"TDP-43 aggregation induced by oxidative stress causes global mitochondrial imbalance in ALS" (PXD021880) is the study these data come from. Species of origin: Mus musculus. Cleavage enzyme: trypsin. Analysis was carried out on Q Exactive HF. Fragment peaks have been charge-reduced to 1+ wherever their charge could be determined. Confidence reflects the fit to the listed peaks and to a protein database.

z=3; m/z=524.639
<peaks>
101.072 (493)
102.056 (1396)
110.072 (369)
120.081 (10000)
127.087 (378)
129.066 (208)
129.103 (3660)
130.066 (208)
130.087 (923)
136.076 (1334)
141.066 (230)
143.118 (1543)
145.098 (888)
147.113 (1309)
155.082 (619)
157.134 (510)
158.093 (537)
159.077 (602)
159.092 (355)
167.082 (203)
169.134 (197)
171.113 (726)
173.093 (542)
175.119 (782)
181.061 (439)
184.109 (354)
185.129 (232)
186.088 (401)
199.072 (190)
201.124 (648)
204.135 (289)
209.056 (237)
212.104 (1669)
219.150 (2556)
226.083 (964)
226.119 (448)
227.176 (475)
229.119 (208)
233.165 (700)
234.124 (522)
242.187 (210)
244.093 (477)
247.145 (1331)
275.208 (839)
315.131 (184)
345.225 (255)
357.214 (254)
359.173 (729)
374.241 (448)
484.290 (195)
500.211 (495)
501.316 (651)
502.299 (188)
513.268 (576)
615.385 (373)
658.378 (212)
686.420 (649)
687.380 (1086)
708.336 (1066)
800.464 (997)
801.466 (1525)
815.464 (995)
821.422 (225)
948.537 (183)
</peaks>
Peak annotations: y1+ +K (147.113), y3+ +NL (374.241), y4+ +Q (502.299), y5+ +L (615.385), y6+ +A (686.420), y7+ +E (815.464), b2+ +IK (242.187), b3+ +D (357.214), b6+ +LST (658.378), y1-H2O+ (129.103), y1-NH3+ (130.087), y4-H2O+ (484.290), Q immonium (101.072), E immonium (102.056)
Sequences that fit:
1. IKDLSTVEALQNLK (90%)
Formula: C69H122N18O23
Intensity explained: 22%
Bond coverage: 9 of 13
Source protein: Acidic leucine-rich nuclear phosphoprotein 32 family member E (Anp32e, P97822)
Residues: 100-113
Protein's organism: Mus musculus
Neutral mass: 1570.895 Da